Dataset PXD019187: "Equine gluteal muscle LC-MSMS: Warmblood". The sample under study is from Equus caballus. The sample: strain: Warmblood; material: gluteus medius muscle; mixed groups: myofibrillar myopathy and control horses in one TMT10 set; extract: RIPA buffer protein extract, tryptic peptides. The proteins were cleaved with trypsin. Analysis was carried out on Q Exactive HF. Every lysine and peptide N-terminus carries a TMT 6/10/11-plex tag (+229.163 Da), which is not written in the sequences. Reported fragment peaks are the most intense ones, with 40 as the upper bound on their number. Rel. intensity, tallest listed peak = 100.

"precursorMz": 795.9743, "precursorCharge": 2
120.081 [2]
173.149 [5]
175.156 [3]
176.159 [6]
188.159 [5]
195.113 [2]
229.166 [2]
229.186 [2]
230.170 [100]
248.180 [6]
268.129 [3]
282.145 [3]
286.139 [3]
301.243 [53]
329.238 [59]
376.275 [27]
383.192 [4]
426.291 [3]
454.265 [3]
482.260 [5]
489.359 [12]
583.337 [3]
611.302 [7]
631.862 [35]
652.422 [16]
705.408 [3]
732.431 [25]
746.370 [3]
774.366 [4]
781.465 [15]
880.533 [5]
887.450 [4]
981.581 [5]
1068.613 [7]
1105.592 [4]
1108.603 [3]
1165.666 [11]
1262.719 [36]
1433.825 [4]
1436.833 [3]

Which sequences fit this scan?
VPPSTVEYLK (confidence 99%)

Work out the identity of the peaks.
whole tag at 230.170; b1 at 329.238; a1 at 301.243; y9 at 1262.719; y9^2+ at 631.862; y1 at 376.275; y3 at 652.422; y4 at 781.465; y2 at 489.359; y8 at 1165.666; y7 at 1068.613; int PPSTVE at 611.302; y5 at 880.533; int PPSTV at 482.260; y6 at 981.581; int PPST at 383.192; int PST-18 at 268.129; int PPS at 282.145; y8^2+ at 583.337; int PST at 286.139; b2 at 426.291; int PP at 195.113

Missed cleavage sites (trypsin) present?
It has none.

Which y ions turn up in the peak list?
y1, y2, y3, y4, y5, y6, y7, y8 and y9.

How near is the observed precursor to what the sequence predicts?
The theoretical m/z is 795.9790, which gives an error of -5.9 ppm.

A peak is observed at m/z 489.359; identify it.
m/z: 489.359 | Ion: y2 | Description: the last 2 residues (LK), charge 1+